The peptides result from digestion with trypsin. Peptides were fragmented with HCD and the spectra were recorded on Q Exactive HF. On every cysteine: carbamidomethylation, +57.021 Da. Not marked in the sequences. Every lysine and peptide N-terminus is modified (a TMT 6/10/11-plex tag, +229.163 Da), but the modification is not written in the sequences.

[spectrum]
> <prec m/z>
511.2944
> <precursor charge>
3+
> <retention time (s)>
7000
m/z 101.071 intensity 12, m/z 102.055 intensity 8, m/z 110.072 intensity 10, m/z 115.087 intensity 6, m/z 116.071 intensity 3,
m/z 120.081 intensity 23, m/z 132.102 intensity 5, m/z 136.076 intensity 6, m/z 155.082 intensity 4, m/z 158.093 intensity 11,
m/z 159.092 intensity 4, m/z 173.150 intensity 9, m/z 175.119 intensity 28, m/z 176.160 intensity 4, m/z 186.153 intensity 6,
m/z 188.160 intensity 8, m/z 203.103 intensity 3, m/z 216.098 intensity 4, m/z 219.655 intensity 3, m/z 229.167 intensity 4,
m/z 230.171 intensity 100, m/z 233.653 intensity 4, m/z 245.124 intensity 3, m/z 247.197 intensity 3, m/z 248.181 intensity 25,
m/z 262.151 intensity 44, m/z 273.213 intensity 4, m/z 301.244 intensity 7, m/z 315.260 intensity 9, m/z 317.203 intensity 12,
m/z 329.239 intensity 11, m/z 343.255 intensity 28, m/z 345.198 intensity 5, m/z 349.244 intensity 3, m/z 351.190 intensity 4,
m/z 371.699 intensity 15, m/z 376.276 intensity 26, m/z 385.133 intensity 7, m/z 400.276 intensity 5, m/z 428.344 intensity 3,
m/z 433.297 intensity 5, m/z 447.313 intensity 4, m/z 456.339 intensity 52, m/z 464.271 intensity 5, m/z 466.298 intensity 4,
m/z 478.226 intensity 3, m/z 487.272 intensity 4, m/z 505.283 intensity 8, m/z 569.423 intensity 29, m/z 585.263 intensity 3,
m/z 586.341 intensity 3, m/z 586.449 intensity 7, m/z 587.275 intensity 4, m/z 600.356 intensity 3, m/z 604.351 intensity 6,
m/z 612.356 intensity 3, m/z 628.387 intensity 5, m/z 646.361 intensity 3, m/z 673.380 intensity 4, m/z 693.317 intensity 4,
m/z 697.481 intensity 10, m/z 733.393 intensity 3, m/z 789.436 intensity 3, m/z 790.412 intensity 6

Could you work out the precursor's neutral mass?
The m/z less the proton mass (1.00728), all multiplied by 3, is 1530.861 Da.

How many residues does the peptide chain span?
Residues: 12.

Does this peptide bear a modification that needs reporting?
No modifications to list.

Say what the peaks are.
175.119: y1+ +R
262.151: y2+ +S
478.226: y4+ +TD
693.317: y6+ +SQ
343.255: b1+ +L
456.339: b2+ +L
569.423: b3+ +L
697.481: b4+ +Q
158.093: y1-NH3+
245.124: y2-NH3+
315.260: a1+
428.344: a2+
101.071: immonium Q
230.171: tag ion

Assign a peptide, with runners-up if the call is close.
LLLQAASQTDSR, probability 0.99

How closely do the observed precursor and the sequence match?
The theoretical m/z is 511.2929, which gives an error of +2.9 ppm.

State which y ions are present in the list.
y1, y2, y4 and y6.